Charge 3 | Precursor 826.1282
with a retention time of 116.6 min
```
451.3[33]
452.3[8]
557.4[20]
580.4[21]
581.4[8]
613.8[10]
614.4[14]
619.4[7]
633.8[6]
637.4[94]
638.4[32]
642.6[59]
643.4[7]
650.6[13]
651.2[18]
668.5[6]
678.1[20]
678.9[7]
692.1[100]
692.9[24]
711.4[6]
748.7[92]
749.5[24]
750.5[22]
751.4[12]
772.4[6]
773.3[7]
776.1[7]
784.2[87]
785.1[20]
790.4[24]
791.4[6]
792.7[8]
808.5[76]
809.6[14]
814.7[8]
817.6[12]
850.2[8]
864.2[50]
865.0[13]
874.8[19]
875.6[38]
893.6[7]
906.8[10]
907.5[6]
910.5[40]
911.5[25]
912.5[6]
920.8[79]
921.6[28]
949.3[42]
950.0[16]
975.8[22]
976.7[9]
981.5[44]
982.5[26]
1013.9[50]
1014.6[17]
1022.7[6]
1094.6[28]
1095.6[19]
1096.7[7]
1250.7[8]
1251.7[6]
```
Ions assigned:
451.3 y1
580.4 y2
637.4 y3
750.5 y4
910.5 y5
981.5 y6
1094.6 y7
1250.7 y9
875.6 y14++
557.4 b8++
613.8 b9++
642.6 b10++
692.1 b11++
748.7 b12++
784.2 b13++
864.2 b14++
920.8 b15++
949.3 b16++
1013.9 b17++
619.4 y3-H2O
452.3 y1 isotope
581.4 y2 isotope
638.4 y3 isotope
751.4 y4 isotope
911.5 y5 isotope
982.5 y6 isotope
1251.7 y9 isotope
Leading candidate: [TMTpro]-VN[Deamidated]HALSEGLGVIAC[Carbamidomethyl]IGEK[TMTpro] (confidence 0.75)

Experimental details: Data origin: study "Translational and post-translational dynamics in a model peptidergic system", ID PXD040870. The biological material was derived from Rattus norvegicus. The sample: strain: Sprague Dawley; material: supraoptic nucleus (neuronal cell bodies); group: treatments mixed within TMT plex: control and 48 h water deprivation; fraction: 13. The enzyme used for digestion was trypsin. Peptides were fragmented with CID and the spectra were recorded on Orbitrap Fusion Lumos. Fragment m/z values are accurate only to about 0.5.